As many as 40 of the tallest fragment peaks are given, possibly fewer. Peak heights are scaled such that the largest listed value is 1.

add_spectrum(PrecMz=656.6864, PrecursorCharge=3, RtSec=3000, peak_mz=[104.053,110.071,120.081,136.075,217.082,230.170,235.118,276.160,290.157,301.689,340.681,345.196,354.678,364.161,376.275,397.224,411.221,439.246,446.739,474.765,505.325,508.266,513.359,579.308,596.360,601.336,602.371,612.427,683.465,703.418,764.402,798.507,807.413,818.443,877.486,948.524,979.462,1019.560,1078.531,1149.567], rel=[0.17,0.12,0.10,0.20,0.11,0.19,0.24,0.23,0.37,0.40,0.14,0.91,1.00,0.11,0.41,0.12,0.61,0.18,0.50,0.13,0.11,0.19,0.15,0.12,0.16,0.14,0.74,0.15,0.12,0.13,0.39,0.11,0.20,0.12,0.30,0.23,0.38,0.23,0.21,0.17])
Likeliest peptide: (tmt)-IQ(deam)EYLAAMDTPEK(tmt) (confidence 95%)
Modified residues: a TMT 6/10/11-plex tag on the N-terminus, deamidation on Q2 and a TMT 6/10/11-plex tag on K13; Chemical formula: C82[13C]8H144N16[15N]2O28S; Calculated monoisotopic mass: 1967.0327 Da; Precursor mass error: +2.4 ppm; Explained intensity: 35%; Bonds covered: 9 of 12
Fragment annotation:
imm M	104.053
imm Y	136.075
cleaved tag	230.170
y3 2+	301.689
y1	376.275
b3	601.336
y3	602.371
y4	703.418
b4	764.402
y5	818.443
b5	877.486
b6	948.524
b7	1019.560

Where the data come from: Organism(s): Oceanidesulfovibrio marinus. Protein cleavage by trypsin. Run on Q Exactive Plus, fragmented with HCD.